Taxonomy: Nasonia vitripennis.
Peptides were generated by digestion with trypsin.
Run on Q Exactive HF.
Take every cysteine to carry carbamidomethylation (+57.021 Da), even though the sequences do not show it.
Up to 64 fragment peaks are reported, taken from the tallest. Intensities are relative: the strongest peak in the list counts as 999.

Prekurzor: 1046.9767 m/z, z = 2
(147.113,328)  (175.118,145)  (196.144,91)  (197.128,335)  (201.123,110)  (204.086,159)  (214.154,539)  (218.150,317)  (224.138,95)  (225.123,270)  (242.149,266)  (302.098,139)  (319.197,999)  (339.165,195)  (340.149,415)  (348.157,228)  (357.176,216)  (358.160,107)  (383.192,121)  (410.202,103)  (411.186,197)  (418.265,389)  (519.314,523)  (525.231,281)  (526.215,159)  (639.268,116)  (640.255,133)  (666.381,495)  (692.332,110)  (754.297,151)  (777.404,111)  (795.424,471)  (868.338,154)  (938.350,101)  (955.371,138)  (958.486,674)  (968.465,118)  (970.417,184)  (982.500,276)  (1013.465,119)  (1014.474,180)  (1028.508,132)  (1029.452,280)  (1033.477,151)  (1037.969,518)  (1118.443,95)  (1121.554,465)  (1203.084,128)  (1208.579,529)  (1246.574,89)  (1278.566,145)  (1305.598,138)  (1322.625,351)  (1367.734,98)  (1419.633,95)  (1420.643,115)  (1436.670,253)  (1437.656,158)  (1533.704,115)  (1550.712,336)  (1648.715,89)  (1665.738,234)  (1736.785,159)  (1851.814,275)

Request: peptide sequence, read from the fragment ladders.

Converting the precursor at m/z 1046.9767 (2+) to neutral mass gives 2091.939 Da.

y series from the C-terminal end, starting value H2O + H+ (19.018):
y1 147.113: +128.095 = K
y2 218.150: +71.037 = A
y3 319.197: +101.047 = T
y4 418.265: +99.068 = V
y5 519.314: +101.049 = T
y6 666.381: +147.067 = F
y7 795.424: +129.043 = E
y8 958.486: +163.062 = Y
y9 1121.554: +163.068 = Y
y10 1208.579: +87.025 = S
y11 1322.625: +114.046 = N
y12 1436.670: +114.045 = N
y13 1550.712: +114.042 = N
y14 1665.738: +115.026 = D
y15 1736.785: +71.047 = A
y16 1851.814: +115.029 = D
The gap from the last y ion to the whole peptide (MH+) is 241.13, which corresponds to tentatively L/I + Q, order unknown

From the N-terminus, the b series, with one proton (1.007) as its origin:
b2 242.149: +241.142 = tentatively L/I + Q, order unknown
b3 357.176: +115.027 = D

So far the sequence reads [241.142]DADNNNSYYEFTVTAK, with masses in place of the unread parts.

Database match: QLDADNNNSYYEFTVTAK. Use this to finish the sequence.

241.142: QL, 241.143 by calculation
Calculated mass 2091.939 Da; observed 2091.939 Da.

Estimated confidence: 99%
Fragment annotation:
147.113	y1+
201.123	y2-NH3+
214.154	a2+
218.150	y2+
224.138	b2-H2O+
225.123	b2-NH3+
242.149	b2+
302.098	int(DAD)
319.197	y3+
339.165	b3-H2O+
340.149	b3-NH3+
357.176	b3+
410.202	b4-H2O+
411.186	b4-NH3+
418.265	y4+
519.314	y5+
525.231	b5-H2O+
526.215	b5-NH3+
639.268	b6-H2O+
640.255	b6-NH3+
666.381	y6+
754.297	b7-NH3+
795.424	y7+
868.338	b8-NH3+
955.371	b9-NH3+
958.486	y8+
1037.969	precursor-H2O++
1118.443	b10-NH3+
1121.554	y9+
1208.579	y10+
1305.598	y11-NH3+
1322.625	y11+
1419.633	y12-NH3+
1420.643	y12-NH3+ M+1
1436.670	y12+
1550.712	y13+
1648.715	y14-NH3+
1665.738	y14+
1736.785	y15+
1851.814	y16+